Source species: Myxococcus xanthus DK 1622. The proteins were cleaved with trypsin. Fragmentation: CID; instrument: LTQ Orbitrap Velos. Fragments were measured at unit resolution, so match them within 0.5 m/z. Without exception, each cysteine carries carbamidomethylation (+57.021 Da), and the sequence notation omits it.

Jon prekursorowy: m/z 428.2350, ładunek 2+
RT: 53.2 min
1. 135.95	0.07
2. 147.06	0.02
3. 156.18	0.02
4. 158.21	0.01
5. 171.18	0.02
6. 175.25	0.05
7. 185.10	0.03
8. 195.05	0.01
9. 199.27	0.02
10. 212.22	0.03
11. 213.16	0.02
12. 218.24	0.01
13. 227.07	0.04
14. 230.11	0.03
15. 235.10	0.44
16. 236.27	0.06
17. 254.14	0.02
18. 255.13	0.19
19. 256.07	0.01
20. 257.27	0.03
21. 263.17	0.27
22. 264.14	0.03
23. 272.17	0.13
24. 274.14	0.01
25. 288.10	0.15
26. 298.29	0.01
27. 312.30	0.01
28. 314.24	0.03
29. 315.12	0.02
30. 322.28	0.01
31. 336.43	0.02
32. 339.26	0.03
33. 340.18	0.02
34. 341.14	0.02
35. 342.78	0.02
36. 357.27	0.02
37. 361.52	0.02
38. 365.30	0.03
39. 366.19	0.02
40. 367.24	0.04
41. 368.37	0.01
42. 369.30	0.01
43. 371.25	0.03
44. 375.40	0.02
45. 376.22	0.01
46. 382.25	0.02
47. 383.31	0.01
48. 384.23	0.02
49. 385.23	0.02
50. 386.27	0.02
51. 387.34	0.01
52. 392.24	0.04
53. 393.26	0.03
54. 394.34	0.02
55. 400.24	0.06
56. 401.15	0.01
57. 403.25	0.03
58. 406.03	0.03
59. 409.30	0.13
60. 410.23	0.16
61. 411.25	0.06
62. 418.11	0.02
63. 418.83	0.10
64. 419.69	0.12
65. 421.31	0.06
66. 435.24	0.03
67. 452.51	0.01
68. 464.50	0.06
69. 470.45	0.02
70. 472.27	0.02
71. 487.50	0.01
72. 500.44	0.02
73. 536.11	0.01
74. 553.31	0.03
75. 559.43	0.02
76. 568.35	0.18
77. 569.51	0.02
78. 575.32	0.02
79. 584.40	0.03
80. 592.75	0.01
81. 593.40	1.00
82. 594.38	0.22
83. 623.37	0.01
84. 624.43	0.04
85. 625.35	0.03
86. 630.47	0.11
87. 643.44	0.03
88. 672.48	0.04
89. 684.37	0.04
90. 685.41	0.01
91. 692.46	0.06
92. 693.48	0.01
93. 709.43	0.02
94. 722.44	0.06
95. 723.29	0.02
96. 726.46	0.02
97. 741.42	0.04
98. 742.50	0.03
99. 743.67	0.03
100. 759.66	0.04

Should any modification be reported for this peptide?
No, none to report.

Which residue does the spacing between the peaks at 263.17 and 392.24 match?
The spacing comes out at 129.07. That corresponds to glutamate (E), residue mass 129.04.

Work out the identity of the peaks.
593.40: y5 | 692.46: y6 | 263.17: b2 | 392.24: b3 | 575.32: y5-H2O | 235.10: a2 | 594.38: y5 iso1 | 693.48: y6 iso1

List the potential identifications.
YVEAFVK (highly likely)

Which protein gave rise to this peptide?
Ribulose-phosphate 3-epimerase (rpe, Q1CYV1), residues 78 to 84.

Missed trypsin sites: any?
No missed cleavages.

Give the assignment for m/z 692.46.
That peak, m/z 692.46, is y6: the last 6 residues (VEAFVK), charge 1+.